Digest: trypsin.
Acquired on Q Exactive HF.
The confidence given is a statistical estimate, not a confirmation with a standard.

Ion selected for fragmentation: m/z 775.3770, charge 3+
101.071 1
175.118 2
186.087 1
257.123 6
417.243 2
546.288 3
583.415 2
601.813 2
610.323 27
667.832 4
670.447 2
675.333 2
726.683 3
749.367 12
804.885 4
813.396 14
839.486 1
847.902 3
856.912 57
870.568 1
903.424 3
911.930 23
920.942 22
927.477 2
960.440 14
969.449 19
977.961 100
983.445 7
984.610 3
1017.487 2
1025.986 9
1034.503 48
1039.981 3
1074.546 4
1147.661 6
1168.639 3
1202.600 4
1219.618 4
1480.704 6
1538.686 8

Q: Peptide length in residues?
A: 19 residues in total.

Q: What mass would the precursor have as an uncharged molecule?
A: Multiplying (m/z − 1.00728) by 3 gives a neutral mass of 2323.109 Da.

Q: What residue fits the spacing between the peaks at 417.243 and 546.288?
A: The gap comes to 129.045. The residue that fits is glutamate (E), residue mass 129.043.

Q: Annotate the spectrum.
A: 175.12 y1, 417.24 y3, 546.29 y4, 675.33 y5, 610.32 y9 2+, 667.83 y10 2+, 749.37 y11 2+, 813.40 y12 2+, 856.91 y13 2+, 920.94 y14 2+, 977.96 y15 2+, 1034.50 y16 2+, 257.12 b3, 927.48 y7-NH3, 1074.55 y8-NH3, 601.81 y9-NH3 2+, 1480.70 y11-NH3, 804.89 y12-NH3 2+, 847.90 y13-H2O 2+, 911.93 y14-H2O 2+, 969.45 y15-NH3 2+, 1025.99 y16-NH3 2+, 101.07 a2, 186.09 internal GQ

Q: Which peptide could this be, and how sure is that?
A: AGQINQSQYDQFLREEIER
Certainty: firm
Other contenders: nothing close